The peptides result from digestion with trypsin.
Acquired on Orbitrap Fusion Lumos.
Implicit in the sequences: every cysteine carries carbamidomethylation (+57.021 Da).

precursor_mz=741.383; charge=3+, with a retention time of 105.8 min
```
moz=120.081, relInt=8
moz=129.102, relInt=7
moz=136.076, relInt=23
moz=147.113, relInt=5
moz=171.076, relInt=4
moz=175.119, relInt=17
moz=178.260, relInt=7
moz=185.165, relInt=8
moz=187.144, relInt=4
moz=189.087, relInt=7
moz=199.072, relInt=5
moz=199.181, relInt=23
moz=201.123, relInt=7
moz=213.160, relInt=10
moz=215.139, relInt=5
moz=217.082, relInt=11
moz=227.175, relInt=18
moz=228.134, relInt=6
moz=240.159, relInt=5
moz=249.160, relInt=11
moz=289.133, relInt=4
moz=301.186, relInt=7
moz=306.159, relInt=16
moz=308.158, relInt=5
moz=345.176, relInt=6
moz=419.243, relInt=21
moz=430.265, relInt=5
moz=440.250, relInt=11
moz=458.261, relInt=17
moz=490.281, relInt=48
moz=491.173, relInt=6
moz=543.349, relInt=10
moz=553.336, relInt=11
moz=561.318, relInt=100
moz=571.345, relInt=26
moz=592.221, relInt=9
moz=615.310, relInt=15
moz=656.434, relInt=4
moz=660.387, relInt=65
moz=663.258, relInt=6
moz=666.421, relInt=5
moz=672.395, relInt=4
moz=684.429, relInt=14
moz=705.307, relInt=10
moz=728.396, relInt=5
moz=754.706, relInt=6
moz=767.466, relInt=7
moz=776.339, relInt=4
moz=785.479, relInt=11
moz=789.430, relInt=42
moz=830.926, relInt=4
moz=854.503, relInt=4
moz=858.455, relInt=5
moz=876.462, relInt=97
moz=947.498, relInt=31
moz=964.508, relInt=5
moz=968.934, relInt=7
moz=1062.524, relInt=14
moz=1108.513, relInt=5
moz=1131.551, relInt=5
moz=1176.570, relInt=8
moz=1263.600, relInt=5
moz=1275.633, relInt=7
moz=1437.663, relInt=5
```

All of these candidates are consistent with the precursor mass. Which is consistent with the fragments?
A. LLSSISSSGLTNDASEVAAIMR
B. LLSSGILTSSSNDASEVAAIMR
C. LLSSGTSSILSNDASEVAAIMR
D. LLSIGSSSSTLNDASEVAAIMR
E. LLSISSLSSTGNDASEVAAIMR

B fits best.

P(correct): 0.99
Interpreted peaks:
y_5: 561.318
y_8: 876.462
y_6: 660.387
y_4: 490.281
y_7: 789.430
y_9: 947.498
b_6: 571.345
a_2: 199.181
y_3: 419.243
b_2: 227.175
y_1: 175.119
b_5: 458.261
y_2: 306.159
y_10: 1062.524
b_7: 684.429
b_8: 785.479
b_6-H2O: 553.336
int. SE: 217.082
b_5-H2O: 440.250
a_6: 543.349
y_11: 1176.570
b_8-H2O: 767.466
int. LS: 201.123
int. TS: 189.087
b_13: 1275.633
int. LSSG: 345.176
int. SE-H2O: 199.072
y_8-H2O: 858.455
b_7-H2O: 666.421
a_5: 430.265
int. LT: 215.139
y_12: 1263.600
y_14: 1437.663
b_9-H2O: 854.503
a_7: 656.434
y_2-NH3: 289.133
int. LT-CO: 187.144
int. TS-H2O: 171.076